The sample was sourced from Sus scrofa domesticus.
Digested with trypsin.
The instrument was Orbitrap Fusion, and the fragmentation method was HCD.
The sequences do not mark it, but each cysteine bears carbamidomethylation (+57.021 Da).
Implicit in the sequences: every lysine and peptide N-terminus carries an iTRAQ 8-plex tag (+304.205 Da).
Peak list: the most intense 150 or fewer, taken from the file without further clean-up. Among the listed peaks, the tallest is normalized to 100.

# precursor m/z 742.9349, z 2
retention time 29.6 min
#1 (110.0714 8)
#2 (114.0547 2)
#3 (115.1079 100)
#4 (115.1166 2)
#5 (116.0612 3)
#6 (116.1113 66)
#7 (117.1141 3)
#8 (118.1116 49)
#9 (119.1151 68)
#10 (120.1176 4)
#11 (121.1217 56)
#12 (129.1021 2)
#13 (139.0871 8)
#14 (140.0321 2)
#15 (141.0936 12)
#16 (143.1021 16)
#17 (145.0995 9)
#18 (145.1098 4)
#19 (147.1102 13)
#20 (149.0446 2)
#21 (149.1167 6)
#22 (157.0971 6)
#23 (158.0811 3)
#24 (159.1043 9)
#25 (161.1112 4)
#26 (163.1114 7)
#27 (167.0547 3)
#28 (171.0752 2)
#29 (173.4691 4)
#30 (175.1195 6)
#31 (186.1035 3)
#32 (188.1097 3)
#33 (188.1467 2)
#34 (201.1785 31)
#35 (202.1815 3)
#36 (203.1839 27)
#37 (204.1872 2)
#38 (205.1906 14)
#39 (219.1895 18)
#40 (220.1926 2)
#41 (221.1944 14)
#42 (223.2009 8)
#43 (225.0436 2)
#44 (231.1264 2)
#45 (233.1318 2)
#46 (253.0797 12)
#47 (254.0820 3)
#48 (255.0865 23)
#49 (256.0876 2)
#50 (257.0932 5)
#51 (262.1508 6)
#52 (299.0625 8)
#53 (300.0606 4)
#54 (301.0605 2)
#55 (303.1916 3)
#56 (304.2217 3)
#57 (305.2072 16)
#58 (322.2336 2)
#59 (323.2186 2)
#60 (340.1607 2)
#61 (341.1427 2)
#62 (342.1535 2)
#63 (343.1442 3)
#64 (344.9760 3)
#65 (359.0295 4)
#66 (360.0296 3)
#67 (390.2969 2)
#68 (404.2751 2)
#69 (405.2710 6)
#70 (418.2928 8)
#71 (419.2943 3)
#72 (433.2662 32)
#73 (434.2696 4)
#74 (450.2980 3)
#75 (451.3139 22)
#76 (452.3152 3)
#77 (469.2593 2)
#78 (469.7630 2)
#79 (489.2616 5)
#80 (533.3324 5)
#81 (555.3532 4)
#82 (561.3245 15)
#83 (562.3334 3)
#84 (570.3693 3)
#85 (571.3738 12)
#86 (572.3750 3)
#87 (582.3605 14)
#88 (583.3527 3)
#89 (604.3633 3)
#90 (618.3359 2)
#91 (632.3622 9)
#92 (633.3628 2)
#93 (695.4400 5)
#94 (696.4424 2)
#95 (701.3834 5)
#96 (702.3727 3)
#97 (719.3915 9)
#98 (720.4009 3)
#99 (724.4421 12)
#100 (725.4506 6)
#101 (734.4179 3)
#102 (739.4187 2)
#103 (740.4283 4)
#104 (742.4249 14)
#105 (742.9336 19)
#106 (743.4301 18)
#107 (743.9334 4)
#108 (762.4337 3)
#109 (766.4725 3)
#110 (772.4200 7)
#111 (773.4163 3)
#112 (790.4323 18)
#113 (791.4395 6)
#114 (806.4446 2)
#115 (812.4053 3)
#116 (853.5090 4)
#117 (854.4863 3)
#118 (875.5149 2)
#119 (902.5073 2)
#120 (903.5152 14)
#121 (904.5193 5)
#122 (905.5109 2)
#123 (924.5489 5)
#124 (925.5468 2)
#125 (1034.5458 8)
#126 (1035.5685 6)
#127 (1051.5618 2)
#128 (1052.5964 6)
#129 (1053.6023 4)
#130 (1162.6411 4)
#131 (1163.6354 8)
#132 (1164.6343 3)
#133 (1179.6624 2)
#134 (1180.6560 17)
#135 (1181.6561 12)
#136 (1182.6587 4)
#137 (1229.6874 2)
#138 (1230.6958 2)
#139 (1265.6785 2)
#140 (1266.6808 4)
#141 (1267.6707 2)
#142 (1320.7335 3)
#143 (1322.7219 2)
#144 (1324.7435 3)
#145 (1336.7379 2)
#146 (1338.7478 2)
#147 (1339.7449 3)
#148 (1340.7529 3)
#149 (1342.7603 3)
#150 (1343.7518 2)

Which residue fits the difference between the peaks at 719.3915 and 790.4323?
They sit 71.0408 apart, and that matches alanine (A) (residue mass 71.0371).

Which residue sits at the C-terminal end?
K, that is, lysine.

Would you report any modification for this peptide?
The answer is no.

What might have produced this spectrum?
QQASAIMK
Confidence: 99%

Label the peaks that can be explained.
reporter = 115.1079; reporter = 115.1166; reporter = 116.1113; reporter = 117.1141; reporter = 118.1116; reporter = 119.1151; reporter = 120.1176; reporter = 121.1217; a1 = 405.2710; b1 = 433.2662; b1+i = 434.2696; y1 = 451.3139; y1+i = 452.3152; a2 = 533.3324; b2 = 561.3245; b2+i = 562.3334; y2 = 582.3605; a3 = 604.3633; b3 = 632.3622; b3+i = 633.3628; y3 = 695.4400; y3+i = 696.4424; b4-H2O = 701.3834; b4-NH3 = 702.3727; b4 = 719.3915; b4+i = 720.4009; precursor-NH3^2 = 734.4179; precursor^2 = 742.9336; precursor^2+i = 743.4301; precursor^2+2i = 743.9334; a5 = 762.4337; y4 = 766.4725; b5-H2O = 772.4200; b5-H2O+i = 773.4163; b5 = 790.4323; b5+i = 791.4395; y5 = 853.5090; a6 = 875.5149; b6 = 903.5152; b6+i = 904.5193; y6 = 924.5489; y6+i = 925.5468; b7 = 1034.5458; y7-NH3 = 1035.5685; y7 = 1052.5964; y7+i = 1053.6023